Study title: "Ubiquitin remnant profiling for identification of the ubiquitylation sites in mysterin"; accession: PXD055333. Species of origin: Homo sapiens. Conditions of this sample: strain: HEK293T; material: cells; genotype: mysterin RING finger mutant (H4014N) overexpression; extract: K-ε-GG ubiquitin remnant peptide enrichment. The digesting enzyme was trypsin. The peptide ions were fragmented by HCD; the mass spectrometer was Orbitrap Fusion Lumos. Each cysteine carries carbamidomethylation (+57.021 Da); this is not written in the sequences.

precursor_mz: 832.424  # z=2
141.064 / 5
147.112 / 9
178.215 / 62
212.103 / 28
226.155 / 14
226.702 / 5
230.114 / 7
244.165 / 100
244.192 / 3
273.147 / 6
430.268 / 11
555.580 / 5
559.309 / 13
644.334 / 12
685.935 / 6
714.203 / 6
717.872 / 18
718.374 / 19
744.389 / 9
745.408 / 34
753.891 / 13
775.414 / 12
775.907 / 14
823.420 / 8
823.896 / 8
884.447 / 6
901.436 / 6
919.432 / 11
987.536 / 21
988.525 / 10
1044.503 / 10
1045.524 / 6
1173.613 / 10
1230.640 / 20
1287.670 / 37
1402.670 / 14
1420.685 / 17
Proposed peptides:
1. GTAFGGWK(gg)SVESVPK 0.99
Modifications: a diglycine remnant of ubiquitin on K8
Molecular formula: C75H114N20O23
Calculated mass: 1662.8366 Da
Intensity explained: 71%
Cleavages seen: 10 of 14
Species: Homo sapiens
Peak labels:
- y1, 147.112
- y2, 244.165
- y4, 430.268
- y5, 559.309
- y7, 745.408
- y8, 987.536
- y9, 1173.613
- y10, 1230.640
- y11, 1287.670
- y11^2+, 644.334
- y12^2+, 717.872
- b3, 230.114
- b8, 919.432
- b13, 1420.685
- y2-H2O, 226.155
- y13-H2O^2+, 744.389
- b2-H2O, 141.064
- b3-H2O, 212.103
- b8-H2O, 901.436
- b13-H2O, 1402.670
- parent-H2O^2+, 823.420
- y12^2+ M+1, 718.374